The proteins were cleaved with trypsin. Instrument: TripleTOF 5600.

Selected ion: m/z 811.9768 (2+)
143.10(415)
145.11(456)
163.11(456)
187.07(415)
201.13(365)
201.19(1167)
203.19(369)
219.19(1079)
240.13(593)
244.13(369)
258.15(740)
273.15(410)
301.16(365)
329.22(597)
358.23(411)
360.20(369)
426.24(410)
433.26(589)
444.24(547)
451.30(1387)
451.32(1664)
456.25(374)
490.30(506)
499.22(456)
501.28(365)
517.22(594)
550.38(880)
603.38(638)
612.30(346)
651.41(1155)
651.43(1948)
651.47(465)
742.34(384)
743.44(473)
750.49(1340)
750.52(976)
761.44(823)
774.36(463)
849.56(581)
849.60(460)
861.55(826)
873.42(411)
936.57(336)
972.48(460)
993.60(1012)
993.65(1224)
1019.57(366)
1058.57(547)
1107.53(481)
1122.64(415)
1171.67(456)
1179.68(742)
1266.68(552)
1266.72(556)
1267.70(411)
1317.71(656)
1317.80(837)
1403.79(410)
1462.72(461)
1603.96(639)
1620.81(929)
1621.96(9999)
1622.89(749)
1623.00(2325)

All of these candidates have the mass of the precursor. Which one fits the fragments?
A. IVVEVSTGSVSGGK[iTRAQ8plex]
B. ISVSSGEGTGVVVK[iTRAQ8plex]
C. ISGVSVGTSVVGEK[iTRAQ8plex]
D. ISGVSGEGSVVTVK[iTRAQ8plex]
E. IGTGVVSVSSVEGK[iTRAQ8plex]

Chosen: D (ISGVSGEGSVVTVK[iTRAQ8plex]). Count of matched b and y ions: 2 for A, 2 for B, 5 for C, 11 for D and 1 for E.

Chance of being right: 99%
Matched peaks: y1+ = 451.32; y2+ = 550.38; y3+ = 651.43; y4+ = 750.49; y5+ = 849.56; y8+ = 1122.64; y9+ = 1179.68; y10+ = 1266.72; b3+ = 258.15; b5+ = 444.24; b9+ = 774.36; b10+ = 873.42; b11+ = 972.48; b3-H2O+ = 240.13; b5-H2O+ = 426.24; b7-H2O+ = 612.30